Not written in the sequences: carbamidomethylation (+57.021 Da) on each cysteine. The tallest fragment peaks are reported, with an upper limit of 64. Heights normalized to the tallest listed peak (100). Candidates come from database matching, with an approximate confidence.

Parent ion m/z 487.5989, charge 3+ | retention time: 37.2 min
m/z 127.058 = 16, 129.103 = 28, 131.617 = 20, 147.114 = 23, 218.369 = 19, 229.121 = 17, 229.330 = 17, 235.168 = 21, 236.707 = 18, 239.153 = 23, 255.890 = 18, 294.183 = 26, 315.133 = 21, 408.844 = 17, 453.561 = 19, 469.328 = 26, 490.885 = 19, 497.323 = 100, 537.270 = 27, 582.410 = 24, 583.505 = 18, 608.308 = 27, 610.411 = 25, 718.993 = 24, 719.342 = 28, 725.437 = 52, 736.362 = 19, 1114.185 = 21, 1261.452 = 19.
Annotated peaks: y1 +K at 147.11, y2 +F at 294.18, y4 +NE at 537.27, y5 +A at 608.31, y6 +Q at 736.36, b4 at 497.32, b5 +L at 610.41, b6 +D at 725.44, y1-H2O at 129.10, y6-NH3 at 719.34, b2-NH3 at 239.15, a4 at 469.33, a5 at 582.41, int LD at 229.12, int DQA at 315.13
Matches:
1. VRLQLDQANEFK (high)
PTMs: none | Calculated mass: 1459.7783 Da | Error: -2.4 ppm | Share of listed intensity explained: 64% | Protein's organism: Trichoplusia ni | Order not fixed by the main ion series: V1-Q4, N9-E10

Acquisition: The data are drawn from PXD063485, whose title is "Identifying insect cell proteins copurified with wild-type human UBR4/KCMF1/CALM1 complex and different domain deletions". Organism: Trichoplusia ni. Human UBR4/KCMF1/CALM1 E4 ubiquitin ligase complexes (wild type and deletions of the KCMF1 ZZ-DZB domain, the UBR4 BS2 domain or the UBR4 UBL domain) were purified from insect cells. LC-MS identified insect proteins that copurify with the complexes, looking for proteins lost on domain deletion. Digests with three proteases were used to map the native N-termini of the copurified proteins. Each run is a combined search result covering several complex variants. The sample: strain: High Five cells; material: purified recombinant human UBR4/KCMF1/CALM1 complex with copurified insect proteins; extract: HisTrap affinity and size-exclusion purification. The enzyme used for digestion was trypsin. Data were collected with HCD fragmentation on Orbitrap Exploris 480.